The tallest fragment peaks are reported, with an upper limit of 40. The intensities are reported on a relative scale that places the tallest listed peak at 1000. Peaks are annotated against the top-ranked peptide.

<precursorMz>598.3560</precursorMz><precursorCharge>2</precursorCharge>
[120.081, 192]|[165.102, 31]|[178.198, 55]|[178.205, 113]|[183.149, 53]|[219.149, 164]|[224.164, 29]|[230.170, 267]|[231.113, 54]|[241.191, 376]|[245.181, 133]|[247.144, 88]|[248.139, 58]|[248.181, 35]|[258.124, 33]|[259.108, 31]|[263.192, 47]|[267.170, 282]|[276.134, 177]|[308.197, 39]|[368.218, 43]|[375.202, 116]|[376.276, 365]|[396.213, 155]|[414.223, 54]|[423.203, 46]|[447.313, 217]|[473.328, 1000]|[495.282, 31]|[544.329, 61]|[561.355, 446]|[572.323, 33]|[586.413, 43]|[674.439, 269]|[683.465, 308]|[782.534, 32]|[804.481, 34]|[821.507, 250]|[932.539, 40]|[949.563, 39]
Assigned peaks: 376.276 (y1) | 447.313 (y2) | 561.355 (y3) | 674.439 (y4) | 821.507 (y5) | 949.563 (y6) | 247.144 (b2) | 375.202 (b3) | 544.329 (y3-NH3) | 804.481 (y5-NH3) | 932.539 (y6-NH3) | 219.149 (a2) | 423.203 (int(FQF)) | 120.081 (imm. F) | 230.170 (intact tag)
Possible peptides:
* VFQFLNAK[+229.1629] (99%)
PTMs: a TMT 6/10/11-plex tag on K8; Chemical formula: C55[13C]4H91N12[15N]O13; Backbone bonds with an ion: 6 of 7; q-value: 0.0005; From protein: Large ribosomal subunit protein eL24 (Rpl24, Q8BP67); Taxon: Mus musculus; Measured neutral mass: 1194.697 Da

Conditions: Species sampled: Mus musculus. Sample details: run type: fraction series; material: liver; genotype: Hlcs floxed; time: 24 h fasted; tmt mix: eGFP-injected control and iCre-injected Hlcs liver knockout; fraction: 22. Protease used: trypsin. The instrument in this experiment was Orbitrap Fusion Lumos; ions were fragmented by HCD.